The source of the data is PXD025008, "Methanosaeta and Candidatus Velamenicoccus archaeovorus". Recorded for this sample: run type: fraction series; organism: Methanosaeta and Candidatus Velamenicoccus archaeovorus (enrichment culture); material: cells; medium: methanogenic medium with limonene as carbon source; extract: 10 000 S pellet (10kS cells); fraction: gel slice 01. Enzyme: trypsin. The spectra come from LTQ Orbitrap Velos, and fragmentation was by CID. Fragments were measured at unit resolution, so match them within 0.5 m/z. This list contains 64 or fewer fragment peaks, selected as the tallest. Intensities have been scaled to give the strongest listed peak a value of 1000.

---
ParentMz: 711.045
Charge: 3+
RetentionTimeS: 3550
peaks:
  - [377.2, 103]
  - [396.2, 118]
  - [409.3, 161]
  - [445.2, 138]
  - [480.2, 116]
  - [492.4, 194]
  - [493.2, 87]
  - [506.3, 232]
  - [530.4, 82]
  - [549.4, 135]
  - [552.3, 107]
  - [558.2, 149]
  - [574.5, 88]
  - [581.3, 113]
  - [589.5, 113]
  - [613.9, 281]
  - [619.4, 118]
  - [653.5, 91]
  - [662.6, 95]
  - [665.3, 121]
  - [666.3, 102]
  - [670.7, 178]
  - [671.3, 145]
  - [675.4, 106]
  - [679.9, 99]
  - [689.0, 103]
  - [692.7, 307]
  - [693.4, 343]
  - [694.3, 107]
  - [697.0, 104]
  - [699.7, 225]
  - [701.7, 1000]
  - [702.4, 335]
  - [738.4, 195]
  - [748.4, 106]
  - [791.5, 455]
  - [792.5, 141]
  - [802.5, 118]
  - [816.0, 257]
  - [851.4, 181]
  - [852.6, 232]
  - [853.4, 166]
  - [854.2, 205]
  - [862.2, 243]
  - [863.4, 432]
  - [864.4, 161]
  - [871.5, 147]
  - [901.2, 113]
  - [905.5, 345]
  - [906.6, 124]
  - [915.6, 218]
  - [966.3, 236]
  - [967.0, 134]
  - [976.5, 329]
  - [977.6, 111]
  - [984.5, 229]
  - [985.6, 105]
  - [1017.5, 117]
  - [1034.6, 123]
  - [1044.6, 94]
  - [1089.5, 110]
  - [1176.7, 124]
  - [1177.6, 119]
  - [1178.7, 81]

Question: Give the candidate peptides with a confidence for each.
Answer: GLMAKPSGEIIENPITASFR
Confidence: 99%

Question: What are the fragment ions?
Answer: 409.3: y(3); 480.2: y(4); 549.4: b(11)++; 574.5: y(10)++; 581.3: y(5); 613.9: b(12)++; 791.5: y(7); 792.5: y(7) iso1; 816.0: y(15)++; 862.2: b(17)++; 871.5: b(9); 905.5: y(8); 906.6: y(8) iso1; 915.6: y(17)++; 984.5: b(10); 985.6: b(10) iso1; 1017.5: y(9)-NH3; 1034.6: y(9)

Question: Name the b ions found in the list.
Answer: b9, b10, b11, b12 and b17.

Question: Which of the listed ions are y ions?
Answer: y3, y4, y5, y7, y8, y9, y10, y15 and y17.

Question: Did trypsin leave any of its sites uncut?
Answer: None.

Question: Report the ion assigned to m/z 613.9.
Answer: The signal at m/z 613.9 corresponds to b(12)++, namely the first 12 residues (GLMAKPSGEIIE), charge 2+.